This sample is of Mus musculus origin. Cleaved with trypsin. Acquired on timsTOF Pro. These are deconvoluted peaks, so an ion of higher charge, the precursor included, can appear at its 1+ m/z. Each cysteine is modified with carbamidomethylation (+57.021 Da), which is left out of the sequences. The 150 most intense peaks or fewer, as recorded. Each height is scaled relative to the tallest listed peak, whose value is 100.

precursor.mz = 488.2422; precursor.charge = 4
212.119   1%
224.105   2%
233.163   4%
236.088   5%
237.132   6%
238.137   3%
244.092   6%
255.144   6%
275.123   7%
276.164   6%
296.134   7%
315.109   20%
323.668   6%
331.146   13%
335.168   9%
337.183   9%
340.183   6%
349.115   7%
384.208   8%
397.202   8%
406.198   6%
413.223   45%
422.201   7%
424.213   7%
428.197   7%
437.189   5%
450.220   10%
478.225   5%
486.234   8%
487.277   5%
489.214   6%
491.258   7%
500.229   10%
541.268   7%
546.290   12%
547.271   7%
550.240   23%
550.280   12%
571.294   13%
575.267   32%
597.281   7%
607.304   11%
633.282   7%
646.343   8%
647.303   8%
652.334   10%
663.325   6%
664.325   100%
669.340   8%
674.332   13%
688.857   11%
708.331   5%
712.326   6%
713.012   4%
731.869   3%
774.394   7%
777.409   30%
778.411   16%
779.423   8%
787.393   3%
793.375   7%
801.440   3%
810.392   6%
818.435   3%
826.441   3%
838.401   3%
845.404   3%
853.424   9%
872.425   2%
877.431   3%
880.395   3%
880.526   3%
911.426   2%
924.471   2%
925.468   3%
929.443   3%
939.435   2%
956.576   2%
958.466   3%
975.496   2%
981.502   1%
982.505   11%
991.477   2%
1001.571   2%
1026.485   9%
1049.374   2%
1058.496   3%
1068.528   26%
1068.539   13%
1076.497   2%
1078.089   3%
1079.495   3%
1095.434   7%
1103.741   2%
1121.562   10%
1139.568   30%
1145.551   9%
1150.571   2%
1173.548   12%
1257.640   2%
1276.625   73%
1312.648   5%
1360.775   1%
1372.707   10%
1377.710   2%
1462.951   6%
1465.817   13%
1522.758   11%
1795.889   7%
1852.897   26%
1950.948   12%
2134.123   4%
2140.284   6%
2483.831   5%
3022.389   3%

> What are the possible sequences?
PGCIFVHASGFIGGHHTR (confidence 99%)

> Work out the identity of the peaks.
int VH: 237.132
int HH: 275.123
y2: 276.164
int HAS: 296.134
b3: 315.109
y6-18(2+): 323.668
b7-18(2+): 397.202
b7(2+): 406.198
y3: 413.223
b4: 428.197
y9(2+): 491.258
a5: 547.271
y4: 550.280
b5: 575.267
y5: 607.304
y6-17: 647.303
b13-18(2+): 663.325
y6: 664.325
b6: 674.332
y7: 777.409
y7 M+1: 778.411
b7-18: 793.375
y15(2+): 818.435
y8: 924.471
y9: 981.502
b10: 1026.485
y10: 1068.539
y11-18: 1121.562
y11: 1139.568
a11: 1145.551
b11: 1173.548
y12: 1276.625
y14: 1522.758
y16: 1795.889
y17: 1852.897

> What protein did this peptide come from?
MYG1 exonuclease (Myg1, Q9JK81), residues 337 to 354.